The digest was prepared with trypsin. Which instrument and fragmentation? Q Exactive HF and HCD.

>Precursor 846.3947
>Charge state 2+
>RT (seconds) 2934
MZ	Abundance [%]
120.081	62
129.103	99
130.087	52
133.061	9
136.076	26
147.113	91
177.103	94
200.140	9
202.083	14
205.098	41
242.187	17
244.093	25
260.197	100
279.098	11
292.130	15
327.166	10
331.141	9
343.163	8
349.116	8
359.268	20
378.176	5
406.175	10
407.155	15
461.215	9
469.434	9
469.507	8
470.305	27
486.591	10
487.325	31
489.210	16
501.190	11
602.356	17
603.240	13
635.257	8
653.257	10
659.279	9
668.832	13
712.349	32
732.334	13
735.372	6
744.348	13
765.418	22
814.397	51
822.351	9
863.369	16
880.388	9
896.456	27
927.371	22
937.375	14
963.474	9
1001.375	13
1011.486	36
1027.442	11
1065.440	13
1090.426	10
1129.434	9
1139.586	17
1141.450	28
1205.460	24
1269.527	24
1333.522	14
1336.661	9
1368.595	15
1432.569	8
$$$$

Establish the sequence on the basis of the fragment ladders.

For precursor m/z 846.3947 and charge 2+: neutral mass 1690.775 Da.

The y series is read from the C-terminus and starts from water plus a proton (19.018):
y1 147.113: +128.095 = K
y2 260.197: +113.084 = L/I
y3 359.268: +99.071 = V
y4 487.325: +128.057 = Q
y5 602.356: +115.031 = D
y6 765.418: +163.062 = Y
y7 896.456: +131.038 = M
y8 1011.486: +115.030 = D
y9 1139.586: +128.100 = K
Between the last y ion and the whole peptide (MH+): 552.20 = a gap, left open

b series, N-terminal end first, starting from the mass of a proton (1.007):
b2 205.098: +204.091 = a gap that fits F + G (order open)
b3 292.130: +87.032 = S
b 406.175: +114.045 = a mass that would fit N, or G + G
b 927.371: +521.196 = a gap, left open
b 1090.426: +163.055 = Y
b 1205.460: +115.034 = D
b 1333.522: +128.062 = Q
From the end of the b ladder to the whole peptide (MH+, less water): 340.25 = a gap, left open

The complement of y 1139.586 lies 147.03 from b 406.175: M(+15.99)

Combined: <gap 204.091>S<gap 114.045>M(+15.99)KDMYDQVLK. These steps give only the mass of each gap. L = Leu or Ile.

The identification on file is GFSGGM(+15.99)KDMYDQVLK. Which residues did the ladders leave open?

GF weighs 204.090, for the gap of 204.091.
GG weighs 114.043, for the gap of 114.045.
Peptide mass: 1690.769 Da (calculated).

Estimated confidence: 99%
Fragment matches: 120.08 [F immonium], 129.10 [y1-H2O], 130.09 [y1-NH3], 136.08 [Y immonium], 147.11 [y1], 177.10 [a2], 202.08 [SGG internal], 205.10 [b2], 242.19 [y2-H2O], 244.09 [DQ internal], 260.20 [y2], 279.10 [YD internal], 292.13 [b3], 331.14 [b4-H2O], 343.16 [DQV internal], 349.12 [SGGM(+15.99) internal], 359.27 [y3], 378.18 [a5], 406.18 [b5], 407.16 [YDQ internal], 487.33 [y4], 489.21 [b6-CH4SO], 602.36 [y5], 603.24 [b11^2], 712.35 [y13-CH4SO^2], 732.33 [b8-CH4SO], 744.35 [y13^2], 765.42 [y6], 814.40 [prec-CH4SO^2], 863.37 [b9-CH4SO], 896.46 [y7], 927.37 [b9], 1011.49 [y8], 1090.43 [b10], 1139.59 [y9], 1205.46 [b11], 1269.53 [b12-CH4SO], 1333.52 [b12], 1336.66 [y12-CH4SO], 1368.60 [b13-CH4SO]